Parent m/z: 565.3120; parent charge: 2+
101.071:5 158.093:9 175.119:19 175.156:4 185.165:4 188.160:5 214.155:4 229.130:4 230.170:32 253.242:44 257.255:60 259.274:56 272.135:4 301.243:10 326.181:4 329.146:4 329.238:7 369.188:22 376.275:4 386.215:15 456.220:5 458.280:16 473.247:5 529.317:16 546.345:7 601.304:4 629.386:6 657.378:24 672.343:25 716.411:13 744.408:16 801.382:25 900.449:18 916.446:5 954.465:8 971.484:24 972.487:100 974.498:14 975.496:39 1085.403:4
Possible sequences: {"(+229.16)-VEAQSPGGR": "99%"}
Modified residues: a TMT 6/10/11-plex tag on the N-terminus
Molecular formula: C44[13C]4H81N14[15N]O16
Mass error: +0.4 ppm
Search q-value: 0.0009
Residues the ladder does not order: P6-G8
Identified fragments: 101.071 -> imm(Q), 158.093 -> y1-NH3, 175.119 -> y1, 230.170 -> tag ion, 272.135 -> y3-NH3, 301.243 -> a1, 329.146 -> int. EAQ, 329.238 -> b1, 369.188 -> y4-NH3, 386.215 -> y4, 456.220 -> y5-NH3, 458.280 -> b2, 473.247 -> y5, 529.317 -> b3, 601.304 -> y6, 629.386 -> a4, 657.378 -> b4, 672.343 -> y7, 716.411 -> a5, 744.408 -> b5, 801.382 -> y8

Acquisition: Organism: Mytilus galloprovincialis. Recorded for this sample: run type: fraction series; material: gills; mixed conditions: control, solvent control (acetone) and TDCPP 10 µg/L at 7 and 28 days; extract: high pH reversed-phase peptide fraction; fraction: fraction 1. Digestion enzyme: trypsin. The instrument used was LTQ Orbitrap Elite.